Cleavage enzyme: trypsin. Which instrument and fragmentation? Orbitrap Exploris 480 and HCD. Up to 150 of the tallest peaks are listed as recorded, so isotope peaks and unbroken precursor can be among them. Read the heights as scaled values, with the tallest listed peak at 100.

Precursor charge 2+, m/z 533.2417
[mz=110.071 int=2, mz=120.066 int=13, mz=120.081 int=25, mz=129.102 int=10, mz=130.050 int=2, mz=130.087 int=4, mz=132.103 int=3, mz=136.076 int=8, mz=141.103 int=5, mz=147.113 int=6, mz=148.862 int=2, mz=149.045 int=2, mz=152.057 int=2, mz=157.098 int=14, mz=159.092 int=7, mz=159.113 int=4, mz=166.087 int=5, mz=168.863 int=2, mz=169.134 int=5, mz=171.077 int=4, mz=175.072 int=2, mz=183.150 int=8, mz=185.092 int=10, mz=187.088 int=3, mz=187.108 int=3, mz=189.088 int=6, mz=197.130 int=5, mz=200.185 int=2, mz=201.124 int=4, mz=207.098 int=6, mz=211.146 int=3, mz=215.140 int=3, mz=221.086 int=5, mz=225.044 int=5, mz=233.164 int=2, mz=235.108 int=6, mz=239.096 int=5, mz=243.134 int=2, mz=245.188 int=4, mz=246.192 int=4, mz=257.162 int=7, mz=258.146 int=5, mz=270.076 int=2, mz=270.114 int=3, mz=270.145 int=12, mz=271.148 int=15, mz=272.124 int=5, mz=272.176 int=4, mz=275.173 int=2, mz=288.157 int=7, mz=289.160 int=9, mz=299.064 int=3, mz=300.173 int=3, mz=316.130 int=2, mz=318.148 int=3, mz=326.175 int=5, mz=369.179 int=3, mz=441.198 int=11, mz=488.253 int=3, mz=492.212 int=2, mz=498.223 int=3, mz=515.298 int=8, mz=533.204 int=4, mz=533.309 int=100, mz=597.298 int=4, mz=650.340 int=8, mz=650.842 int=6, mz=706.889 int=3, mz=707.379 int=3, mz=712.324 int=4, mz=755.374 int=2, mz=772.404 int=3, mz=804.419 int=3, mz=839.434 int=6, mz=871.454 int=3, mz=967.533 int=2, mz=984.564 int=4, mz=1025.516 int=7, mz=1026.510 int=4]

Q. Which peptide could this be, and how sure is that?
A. VGDPVEDFST
Estimated confidence: 99%
Lower-ranked matches: none

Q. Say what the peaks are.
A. y1 (120.07), y2 (207.10), b2 (157.10), b3 (272.12), b4 (369.18), b6 (597.30), b7 (712.32), y2-H2O (189.09), a2 (129.10), internal PVE (326.18), internal DPVE (441.20), Imm-F (120.08)

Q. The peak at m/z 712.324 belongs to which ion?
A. The m/z 712.324 peak is b7, meaning the first 7 residues (VGDPVED), charge 1+.

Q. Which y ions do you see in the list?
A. y1 and y2.